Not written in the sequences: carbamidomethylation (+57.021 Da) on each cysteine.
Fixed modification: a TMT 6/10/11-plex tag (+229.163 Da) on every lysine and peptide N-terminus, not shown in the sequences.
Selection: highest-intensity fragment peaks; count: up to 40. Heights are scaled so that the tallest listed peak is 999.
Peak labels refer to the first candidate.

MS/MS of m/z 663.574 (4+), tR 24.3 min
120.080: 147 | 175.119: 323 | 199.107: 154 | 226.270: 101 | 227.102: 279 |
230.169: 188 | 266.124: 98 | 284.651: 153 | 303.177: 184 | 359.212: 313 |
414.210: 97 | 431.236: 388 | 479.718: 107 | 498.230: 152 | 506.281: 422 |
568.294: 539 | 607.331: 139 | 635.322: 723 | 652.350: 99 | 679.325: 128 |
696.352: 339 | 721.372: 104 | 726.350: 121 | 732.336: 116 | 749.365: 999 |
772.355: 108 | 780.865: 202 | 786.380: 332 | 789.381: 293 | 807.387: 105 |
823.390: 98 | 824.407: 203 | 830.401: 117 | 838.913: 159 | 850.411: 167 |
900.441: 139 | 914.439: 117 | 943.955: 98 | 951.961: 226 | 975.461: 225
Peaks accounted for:
| m/z | ion |
|---|---|
| 749.365 | b4 |
| 635.322 | b3 |
| 568.294 | y4 |
| 506.281 | b2 |
| 431.236 | y3 |
| 696.352 | y5 |
| 786.380 | b11++ |
| 175.119 | y1 |
| 359.212 | b1 |
| 789.381 | y12++ |
| 227.102 | internal-PE |
| 951.961 | y15++ |
| 975.461 | b6 |
| 824.407 | y6 |
| 780.865 | y12-NH3++ |
| 230.169 | intact tag |
| 303.177 | y2 |
| 850.411 | b12++ |
| 838.913 | y13++ |
| 199.107 | internal-PE-CO |
| 284.651 | y4++ |
| 498.230 | internal-PRED |
| 120.080 | imm(F) |
| 607.331 | a3 |
| 679.325 | y5-NH3 |
| 830.401 | y13-NH3++ |
| 914.439 | b13++ |
| 732.336 | b4-NH3 |
| 807.387 | y6-NH3 |
| 721.372 | a4 |
| 266.124 | internal-QH |
| 414.210 | y3-NH3 |
Putative peptide: EFENPEVPREDQQQQHQQR (99%)
Modified residues: only the fixed ones
Formula: C108[13C]4H172N35[15N]O39
Monoisotopic mass: 2650.2687 Da
From protein: Double-strand-break repair protein rad21 homolog (RAD21, O60216)
Residues whose order the peaks leave open: P5-E6, P8-D11

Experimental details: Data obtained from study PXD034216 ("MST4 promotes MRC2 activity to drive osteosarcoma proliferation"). The sample under study is from Homo sapiens. Cell pellets lysed in SDT buffer, FASP trypsin digestion, TMT 6-plex labelling, high-pH reverse-phase fractionation, nanoLC C18 separation, Orbitrap data-dependent top10 HCD acquisition in positive mode. Recorded for this sample: strain: SaOS-2; material: osteosarcoma cells; tmt mix: MST4 overexpression and empty vector control, three replicates each. The digestion used trypsin. Which instrument and fragmentation? Orbitrap Fusion and HCD.